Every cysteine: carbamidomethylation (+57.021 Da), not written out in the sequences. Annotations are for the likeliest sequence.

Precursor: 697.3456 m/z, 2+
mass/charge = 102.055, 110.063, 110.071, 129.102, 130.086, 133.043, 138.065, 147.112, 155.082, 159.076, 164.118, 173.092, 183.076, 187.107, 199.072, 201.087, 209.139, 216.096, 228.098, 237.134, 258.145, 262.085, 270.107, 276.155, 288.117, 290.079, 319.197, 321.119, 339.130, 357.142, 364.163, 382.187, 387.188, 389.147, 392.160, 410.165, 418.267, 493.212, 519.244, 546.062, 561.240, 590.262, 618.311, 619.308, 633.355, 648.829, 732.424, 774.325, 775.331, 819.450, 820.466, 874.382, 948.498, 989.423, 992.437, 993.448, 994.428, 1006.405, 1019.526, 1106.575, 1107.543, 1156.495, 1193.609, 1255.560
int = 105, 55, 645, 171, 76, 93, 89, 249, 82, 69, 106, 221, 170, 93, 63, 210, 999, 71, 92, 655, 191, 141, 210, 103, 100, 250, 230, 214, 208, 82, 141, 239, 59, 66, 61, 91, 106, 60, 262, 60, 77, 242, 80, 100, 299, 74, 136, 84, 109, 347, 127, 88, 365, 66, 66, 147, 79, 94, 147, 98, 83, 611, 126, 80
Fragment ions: [(147.112, "y1"), (319.197, "y3"), (418.267, "y4"), (633.355, "y6"), (732.424, "y7"), (819.450, "y8"), (948.498, "y9"), (1019.526, "y10"), (1106.575, "y11"), (1193.609, "y12"), (201.087, "b2"), (288.117, "b3"), (129.102, "y1-H2O"), (130.086, "y1-NH3"), (183.076, "b2-H2O"), (270.107, "b3-H2O"), (357.142, "b4-H2O"), (102.055, "a1"), (173.092, "a2"), (387.188, "internal-AESV")]
First choice: EASSAESVSQVTAK
Chance of being right: 0.99
Modifications: none
Elemental formula: C56H96N16O25
Monoisotopic mass: 1392.6733 Da
Mass error: +2.4 ppm
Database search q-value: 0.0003

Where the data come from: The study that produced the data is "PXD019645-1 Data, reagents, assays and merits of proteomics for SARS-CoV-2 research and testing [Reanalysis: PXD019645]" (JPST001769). Protease used: trypsin. Spectra from Orbitrap Fusion Lumos.